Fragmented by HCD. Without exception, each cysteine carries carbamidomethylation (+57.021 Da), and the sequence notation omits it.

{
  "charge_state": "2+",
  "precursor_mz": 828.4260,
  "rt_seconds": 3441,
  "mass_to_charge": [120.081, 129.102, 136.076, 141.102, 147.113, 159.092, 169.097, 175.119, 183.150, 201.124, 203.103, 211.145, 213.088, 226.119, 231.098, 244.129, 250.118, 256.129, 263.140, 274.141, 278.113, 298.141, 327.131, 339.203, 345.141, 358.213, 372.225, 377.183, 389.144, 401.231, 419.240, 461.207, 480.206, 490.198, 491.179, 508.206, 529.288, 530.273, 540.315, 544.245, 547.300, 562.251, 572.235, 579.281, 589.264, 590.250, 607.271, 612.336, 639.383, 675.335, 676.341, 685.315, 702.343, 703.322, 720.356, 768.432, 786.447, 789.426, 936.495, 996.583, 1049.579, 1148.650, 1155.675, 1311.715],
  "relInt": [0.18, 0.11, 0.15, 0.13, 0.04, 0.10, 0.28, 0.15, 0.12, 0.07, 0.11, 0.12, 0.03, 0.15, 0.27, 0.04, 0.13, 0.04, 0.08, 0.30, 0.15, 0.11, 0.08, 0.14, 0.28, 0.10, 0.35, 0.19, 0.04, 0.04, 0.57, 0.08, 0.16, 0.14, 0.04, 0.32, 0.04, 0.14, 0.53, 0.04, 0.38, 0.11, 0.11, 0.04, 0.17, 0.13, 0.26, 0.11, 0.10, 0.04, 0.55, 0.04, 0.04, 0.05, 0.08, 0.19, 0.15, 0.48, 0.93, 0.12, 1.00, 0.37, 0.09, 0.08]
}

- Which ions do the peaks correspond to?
  y1	175.12
y3	419.24
y4	547.30
y5	676.34
y6	789.43
y7	936.50
y8	1049.58
y9	1148.65
y10	1311.72
b2	231.10
b3	345.14
b4	508.21
b5	607.27
b6	720.36
y3-18	401.23
y4-18	529.29
y4-17	530.27
b2-18	213.09
b3-18	327.13
b4-18	490.20
b4-17	491.18
b5-18	589.26
b5-17	590.25
b6-18	702.34
a2	203.10
a4	480.21
a5	579.28
internal-QP	226.12
internal-NY-28	250.12
internal-YV	263.14
internal-NY	278.11
internal-NYV	377.18
immonium F	120.08
immonium Y	136.08

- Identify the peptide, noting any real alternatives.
  TENYVIFLEQPFR [firm, 99%]

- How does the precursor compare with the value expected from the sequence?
  The calculated m/z comes out at 828.4250, for an error of +1.2 ppm.

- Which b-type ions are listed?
  b2, b3, b4, b5 and b6.